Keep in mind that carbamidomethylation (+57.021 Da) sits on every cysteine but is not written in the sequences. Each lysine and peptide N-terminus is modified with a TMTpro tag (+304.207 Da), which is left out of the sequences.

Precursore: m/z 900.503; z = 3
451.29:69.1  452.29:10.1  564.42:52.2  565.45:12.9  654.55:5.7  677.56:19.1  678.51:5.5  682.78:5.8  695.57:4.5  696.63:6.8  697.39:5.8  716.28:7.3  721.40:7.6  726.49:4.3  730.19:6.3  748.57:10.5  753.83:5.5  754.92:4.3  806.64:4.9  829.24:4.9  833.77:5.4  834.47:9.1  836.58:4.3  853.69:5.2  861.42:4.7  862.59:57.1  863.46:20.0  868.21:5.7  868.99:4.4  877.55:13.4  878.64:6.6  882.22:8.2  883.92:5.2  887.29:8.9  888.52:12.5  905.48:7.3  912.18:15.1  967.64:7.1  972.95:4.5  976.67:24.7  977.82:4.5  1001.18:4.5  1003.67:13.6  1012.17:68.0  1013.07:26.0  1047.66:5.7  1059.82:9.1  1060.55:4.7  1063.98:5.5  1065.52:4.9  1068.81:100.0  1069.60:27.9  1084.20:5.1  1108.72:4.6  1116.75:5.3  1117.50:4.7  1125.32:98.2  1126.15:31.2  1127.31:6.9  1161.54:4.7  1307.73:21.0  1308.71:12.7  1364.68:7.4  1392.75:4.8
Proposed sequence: TALMLACEIGSSNAVEALIK
ID confidence: almost certain, 99%
Modifications: only the fixed ones; Formula: C105[13C]14H205N25[15N]4O36S2; Monoisotopic mass: 2698.4895 Da; Explained intensity: 70%; Protein match: Ankycorbin (RAI14, Q9P0K7); Protein positions: 187-206; Organism: Homo sapiens; Order not shown by the fragments: T1-M4, E8-I9, S12-N13
Ion assignments: 451.29 = y1+, 452.29 = y1+ iso1, 564.42 = y2+, 565.45 = y2+ iso1, 677.56 = y3+, 678.51 = y3+ iso1, 721.40 = b4+, 726.49 = b11++, 748.57 = y4+, 834.47 = b5+, 862.59 = b14++, 877.55 = y5+, 878.64 = y5+ iso1, 888.52 = b6-NH3+, 905.48 = b6+, 912.18 = b15++, 976.67 = y6+, 977.82 = y6+ iso1, 1012.17 = b17++, 1047.66 = y7+, 1059.82 = b18-H2O++, 1065.52 = b7+, 1068.81 = b18++, 1125.32 = b19++, 1307.73 = b9+, 1308.71 = b9+ iso1, 1364.68 = b10+, 1392.75 = y11+

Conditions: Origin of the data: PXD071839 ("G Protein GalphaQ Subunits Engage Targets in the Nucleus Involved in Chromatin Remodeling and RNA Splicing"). The sample was taken from Homo sapiens. Recorded for this sample: strain: HEK293A; material: cells; extract: streptavidin pulldown of biotinylated proteins; multiplexed conditions: Galphaq(Q209L)-TurboID, Galphaq(wild type)-TurboID, TurboID-CaaX control. The protease here was trypsin. Acquisition: CID on Orbitrap Fusion. Fragments were measured at unit resolution, so match them within 0.5 m/z.